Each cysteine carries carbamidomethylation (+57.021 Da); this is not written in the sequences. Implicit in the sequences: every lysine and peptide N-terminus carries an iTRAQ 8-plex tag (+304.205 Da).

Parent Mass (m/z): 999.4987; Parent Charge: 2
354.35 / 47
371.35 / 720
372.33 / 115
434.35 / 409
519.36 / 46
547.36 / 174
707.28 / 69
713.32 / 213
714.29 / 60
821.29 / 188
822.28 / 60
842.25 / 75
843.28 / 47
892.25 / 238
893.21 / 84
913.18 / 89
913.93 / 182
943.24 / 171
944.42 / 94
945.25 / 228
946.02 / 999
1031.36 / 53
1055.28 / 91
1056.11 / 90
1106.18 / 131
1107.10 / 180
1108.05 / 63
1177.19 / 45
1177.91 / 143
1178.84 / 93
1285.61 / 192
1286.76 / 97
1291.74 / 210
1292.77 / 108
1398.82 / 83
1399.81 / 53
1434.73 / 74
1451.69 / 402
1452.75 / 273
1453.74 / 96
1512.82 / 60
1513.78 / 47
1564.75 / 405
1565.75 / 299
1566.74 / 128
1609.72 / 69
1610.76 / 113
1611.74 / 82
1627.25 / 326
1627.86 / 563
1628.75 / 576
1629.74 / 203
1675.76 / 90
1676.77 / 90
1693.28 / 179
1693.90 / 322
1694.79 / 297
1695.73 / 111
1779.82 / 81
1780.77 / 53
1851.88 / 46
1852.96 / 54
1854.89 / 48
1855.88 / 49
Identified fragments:
354.35 y3-17
371.35 y3
372.33 y3 13C
434.35 b1
519.36 a2
547.36 b2
707.28 b3
713.32 y6
714.29 y6 13C
821.29 b4
822.28 b4 13C
842.25 y7
843.28 y7 13C
892.25 b5
893.21 b5 13C
1055.28 b6
1285.61 b8
1286.76 b8 13C
1291.74 y11
1292.77 y11 13C
1398.82 b9
1399.81 b9 13C
1434.73 y12-17
1451.69 y12
1452.75 y12 13C
1512.82 b10
1513.78 b10 13C
1564.75 y13
1565.75 y13 13C
1609.72 b11-18
1610.76 b11-17
1611.74 b11-17 13C
1627.86 b11
1628.75 b11 13C
Best candidate: EICNAYTELNDPVR
Probability correct: 99%
Mods: only the fixed ones
Formula: C78[13C]7H136N23[15N]O29S
Calculated monoisotopic mass: 1996.9831 Da
Matched intensity: 57%
Backbone bonds with an ion: 11 of 13
From protein: Lysine--tRNA ligase (Kars1, Q5XIM7)
Protein positions: 523-536

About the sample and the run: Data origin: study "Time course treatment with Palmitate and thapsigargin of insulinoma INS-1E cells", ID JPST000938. organism=Rattus rattus. Experimental condition: material: INS-1E insulinoma cells; strain: INS-1E. Digested with trypsin. Fragmentation by CID; spectra measured on LTQ Orbitrap Velos. The fragment scans are low resolution (about ±0.5 m/z).